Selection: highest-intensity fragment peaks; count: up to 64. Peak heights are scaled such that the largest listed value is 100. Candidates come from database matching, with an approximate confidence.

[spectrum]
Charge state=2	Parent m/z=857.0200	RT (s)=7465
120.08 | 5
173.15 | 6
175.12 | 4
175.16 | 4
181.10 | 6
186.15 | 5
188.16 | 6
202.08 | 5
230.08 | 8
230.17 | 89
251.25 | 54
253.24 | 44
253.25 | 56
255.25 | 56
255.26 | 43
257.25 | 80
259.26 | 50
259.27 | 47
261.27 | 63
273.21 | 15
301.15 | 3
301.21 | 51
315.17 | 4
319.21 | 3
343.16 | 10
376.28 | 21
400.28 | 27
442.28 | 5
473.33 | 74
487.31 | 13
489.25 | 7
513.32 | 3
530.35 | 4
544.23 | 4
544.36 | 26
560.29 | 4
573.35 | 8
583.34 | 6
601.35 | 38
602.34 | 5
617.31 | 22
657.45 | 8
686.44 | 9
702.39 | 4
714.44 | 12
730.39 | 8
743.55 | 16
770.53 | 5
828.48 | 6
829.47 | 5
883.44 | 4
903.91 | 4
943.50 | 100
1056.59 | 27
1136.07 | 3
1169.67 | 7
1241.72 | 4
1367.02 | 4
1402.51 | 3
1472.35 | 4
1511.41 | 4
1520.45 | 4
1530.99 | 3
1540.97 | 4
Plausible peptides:
1. [TMT6plex]-AVSNINDIIAPK[TMT6plex] (confidence 99%)
Modified residues: a TMT 6/10/11-plex tag on the N-terminus and a TMT 6/10/11-plex tag on K12; Elemental formula: C71[13C]8H135N17[15N]2O22; Calculated mass: 1712.0238 Da; Mass error: +1.0 ppm; Cleavages seen: 11 of 11; Observed mass: 1712.025 Da
Explained peaks: b7 943.50, tag ion 230.17, y2 473.33, b1 301.21, b4 601.35, b8 1056.59, b2 400.28, y3 544.36, y1 376.28, a1 273.21, b3 487.31, b5 714.44, internal-IND 343.16, a5 686.44, y4 657.45, a4 573.35, b9 1169.67, b4-H2O 583.34, b6 828.48, y5 770.53, internal-SNI 315.17, internal-VSN 301.15

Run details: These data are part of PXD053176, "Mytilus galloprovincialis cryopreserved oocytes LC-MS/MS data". Source organism: Mytilus galloprovincialis. Recorded for this sample: material: oocytes; multiplexed conditions: seawater control, DMSO 1.5 M, ethylene glycol 1.5 M, each cryoprotectant with flash freezing or monitored slow freezing; fraction: 6. Digestion protease: trypsin. The data come from LTQ Orbitrap Elite.